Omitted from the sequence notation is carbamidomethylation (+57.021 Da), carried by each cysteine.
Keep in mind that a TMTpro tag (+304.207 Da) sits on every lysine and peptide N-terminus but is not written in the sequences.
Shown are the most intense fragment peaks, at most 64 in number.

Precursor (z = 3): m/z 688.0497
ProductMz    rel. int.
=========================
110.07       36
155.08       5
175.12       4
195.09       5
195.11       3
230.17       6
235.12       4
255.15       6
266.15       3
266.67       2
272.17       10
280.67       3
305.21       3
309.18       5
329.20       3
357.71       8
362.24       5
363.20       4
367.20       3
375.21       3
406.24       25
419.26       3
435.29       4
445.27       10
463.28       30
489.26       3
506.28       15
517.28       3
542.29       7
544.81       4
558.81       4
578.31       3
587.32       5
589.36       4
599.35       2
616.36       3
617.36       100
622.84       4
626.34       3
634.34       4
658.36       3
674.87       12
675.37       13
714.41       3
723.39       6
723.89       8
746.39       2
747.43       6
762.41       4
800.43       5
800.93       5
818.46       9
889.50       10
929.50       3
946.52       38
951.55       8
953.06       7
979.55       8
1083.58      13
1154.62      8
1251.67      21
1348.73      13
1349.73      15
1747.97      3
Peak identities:
b4 617.36
y9 946.52
immonium H 110.07
b2 463.28
y12 1251.67
y13 isotope 1349.73
y4 506.28
y13 2+ isotope 675.37
y10 1083.58
y13 1348.73
y13 2+ 674.87
y8 889.50
y2 272.17
b2-H2O 445.27
y7 818.46
a8 951.55
y11 1154.62
y14 2+ isotope 723.89
b8 979.55
y10 2+ 542.29
y2-NH3 255.15
y14 2+ 723.39
y6 747.43
y16 2+ isotope 800.93
b1 362.24
internal HG 195.09
internal PG 155.08
b10 2+ 587.32
y16 2+ 800.43
b11 2+ 622.84
a4 589.36
internal PH 235.12
y5 634.34
a2 435.29
internal PPPA 363.20
b9 2+ 558.81
y1 175.12
b12 2+ 658.36
y9-NH3 929.50
internal PPA 266.15
cleaved tag 305.21
y4-NH3 489.26
internal PGPPPA 517.28
y12 2+ 626.34
internal PP 195.11
b5 714.41
b4-H2O 599.35
Possible sequences:
#1 GTPGPPPAHGAALQPHPR | 0.99
Modifications: only the fixed ones; Formula: C86[13C]7H145N27[15N]2O24; Calculated mass: 2061.1193 Da; Precursor mass error: +3.9 ppm; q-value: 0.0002; Protein: Thyroid receptor-interacting protein 6 (TRIP6, Q15654); Taxon: Homo sapiens; Order not fixed by the main ion series: P3-G4, P15-H16

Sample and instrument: Experimental condition: organism: Homo sapiens; influenza A virus; strain: A549; material: cells; fraction: F13. Cleavage enzyme: trypsin. Dissociation method: HCD.